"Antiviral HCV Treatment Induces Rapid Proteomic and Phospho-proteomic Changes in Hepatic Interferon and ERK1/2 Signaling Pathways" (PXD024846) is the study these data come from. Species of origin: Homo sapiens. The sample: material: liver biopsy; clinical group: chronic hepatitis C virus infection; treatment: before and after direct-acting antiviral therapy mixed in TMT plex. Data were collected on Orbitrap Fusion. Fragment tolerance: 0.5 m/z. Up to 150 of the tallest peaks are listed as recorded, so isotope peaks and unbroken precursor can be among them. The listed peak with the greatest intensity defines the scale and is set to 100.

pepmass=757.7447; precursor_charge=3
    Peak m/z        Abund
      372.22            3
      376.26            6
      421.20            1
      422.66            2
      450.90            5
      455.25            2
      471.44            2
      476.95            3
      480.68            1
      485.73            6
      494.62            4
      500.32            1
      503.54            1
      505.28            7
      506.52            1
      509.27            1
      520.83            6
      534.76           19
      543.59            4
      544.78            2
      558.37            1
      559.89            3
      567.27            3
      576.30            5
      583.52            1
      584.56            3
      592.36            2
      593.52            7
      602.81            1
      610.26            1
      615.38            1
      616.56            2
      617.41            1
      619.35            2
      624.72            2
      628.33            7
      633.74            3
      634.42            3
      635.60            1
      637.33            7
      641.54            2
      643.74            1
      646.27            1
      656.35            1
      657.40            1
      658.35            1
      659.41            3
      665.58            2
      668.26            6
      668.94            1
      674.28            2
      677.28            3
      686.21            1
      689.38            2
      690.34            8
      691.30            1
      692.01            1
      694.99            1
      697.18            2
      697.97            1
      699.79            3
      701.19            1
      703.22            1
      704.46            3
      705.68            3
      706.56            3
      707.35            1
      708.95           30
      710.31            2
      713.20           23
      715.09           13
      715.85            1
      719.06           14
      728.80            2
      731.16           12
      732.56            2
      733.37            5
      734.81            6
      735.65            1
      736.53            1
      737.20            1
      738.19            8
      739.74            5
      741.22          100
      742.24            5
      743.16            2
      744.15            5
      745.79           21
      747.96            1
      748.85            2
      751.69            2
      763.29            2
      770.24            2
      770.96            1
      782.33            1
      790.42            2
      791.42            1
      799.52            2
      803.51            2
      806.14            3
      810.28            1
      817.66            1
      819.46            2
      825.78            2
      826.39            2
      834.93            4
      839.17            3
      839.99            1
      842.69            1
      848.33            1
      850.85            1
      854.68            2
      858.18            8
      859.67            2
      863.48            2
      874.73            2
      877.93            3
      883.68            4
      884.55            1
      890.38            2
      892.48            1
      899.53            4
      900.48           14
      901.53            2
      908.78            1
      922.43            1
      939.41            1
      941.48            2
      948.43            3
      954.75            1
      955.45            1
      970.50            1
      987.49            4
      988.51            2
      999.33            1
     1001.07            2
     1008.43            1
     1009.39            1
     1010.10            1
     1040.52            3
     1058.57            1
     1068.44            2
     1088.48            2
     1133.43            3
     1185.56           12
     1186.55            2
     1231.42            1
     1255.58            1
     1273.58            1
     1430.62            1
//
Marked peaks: 534.76 is b6-18^2; 900.48 is y6; 1185.56 is y9; 690.34 is y4; 505.28 is y2; 734.81 is b10^2; 376.26 is y1; 576.30 is y3; 987.49 is y7; 834.93 is b13-98^2; 899.53 is b14-98^2; 372.22 is b3-98^2; 948.43 is b14^2; 803.51 is y5; 799.52 is b12-98^2; 592.36 is b7^2; 691.30 is y4+i
Possible sequences:
#1 (tmt)-K(tmt)S(ph)STGSPTSPLNAEK(tmt) - 0.40
#2 (tmt)-K(tmt)SSTGS(ph)PTSPLNAEK(tmt) - 0.30
#3 (tmt)-K(tmt)SS(ph)TGSPTSPLNAEK(tmt) - 0.25
Positional isomers that this scan does not fully resolve.
Observed mass: 2270.212 Da